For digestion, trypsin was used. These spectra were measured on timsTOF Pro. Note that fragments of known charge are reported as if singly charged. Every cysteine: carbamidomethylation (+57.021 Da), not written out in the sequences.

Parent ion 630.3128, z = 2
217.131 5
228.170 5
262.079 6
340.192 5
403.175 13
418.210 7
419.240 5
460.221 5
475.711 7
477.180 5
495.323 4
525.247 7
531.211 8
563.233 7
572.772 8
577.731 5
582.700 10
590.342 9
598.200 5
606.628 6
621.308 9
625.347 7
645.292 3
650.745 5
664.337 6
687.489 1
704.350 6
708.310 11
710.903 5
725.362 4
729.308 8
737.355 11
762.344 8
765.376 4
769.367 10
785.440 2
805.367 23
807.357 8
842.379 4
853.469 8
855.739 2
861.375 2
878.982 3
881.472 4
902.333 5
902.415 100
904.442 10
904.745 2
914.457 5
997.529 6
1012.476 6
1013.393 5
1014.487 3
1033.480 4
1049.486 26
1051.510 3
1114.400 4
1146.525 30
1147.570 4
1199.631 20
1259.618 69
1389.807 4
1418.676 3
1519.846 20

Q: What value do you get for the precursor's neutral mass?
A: Taking the proton mass 1.00728 off the m/z and then multiplying by 2 gives 1258.611 Da.

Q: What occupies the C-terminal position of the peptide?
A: Arginine, i.e. R.

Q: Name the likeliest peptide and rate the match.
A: LPFPPCEPFR - 0.99

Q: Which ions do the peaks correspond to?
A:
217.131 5 ?
228.170 5 ?
262.079 6 ?
340.192 5 ?
403.175 13 ?
418.210 7 ?
419.240 5 y3
460.221 5 ?
475.711 7 ?
477.180 5 ?
495.323 4 ?
525.247 7 y8++
531.211 8 ?
563.233 7 ?
572.772 8 ?
577.731 5 ?
582.700 10 ?
590.342 9 ?
598.200 5 ?
606.628 6 ?
621.308 9 prec-H2O++
625.347 7 ?
645.292 3 ?
650.745 5 ?
664.337 6 ?
687.489 1 ?
704.350 6 ?
708.310 11 y5
710.903 5 ?
725.362 4 ?
729.308 8 ?
737.355 11 ?
762.344 8 ?
765.376 4 ?
769.367 10 ?
785.440 2 ?
805.367 23 y6
807.357 8 ?
842.379 4 ?
853.469 8 ?
855.739 2 ?
861.375 2 ?
878.982 3 ?
881.472 4 ?
902.333 5 ?
902.415 100 y7
904.442 10 ?
904.745 2 ?
914.457 5 ?
997.529 6 ?
1012.476 6 ?
1013.393 5 ?
1014.487 3 ?
1033.480 4 ?
1049.486 26 y8
1051.510 3 ?
1114.400 4 ?
1146.525 30 ?
1147.570 4 ?
1199.631 20 ?
1259.618 69 prec
1389.807 4 ?
1418.676 3 ?
1519.846 20 ?

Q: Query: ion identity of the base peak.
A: The identity of the m/z 902.415 peak is y7: the last 7 residues (PPCEPFR), charge 1+.

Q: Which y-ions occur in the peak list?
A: y3, y5, y6, y7 and y8.

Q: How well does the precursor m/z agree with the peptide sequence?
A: m/z (calc) = 630.3157; error = -4.6 ppm.

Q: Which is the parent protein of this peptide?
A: Cylicin-1 (Cylc1, A0A1B0GR13), residues 599 to 608.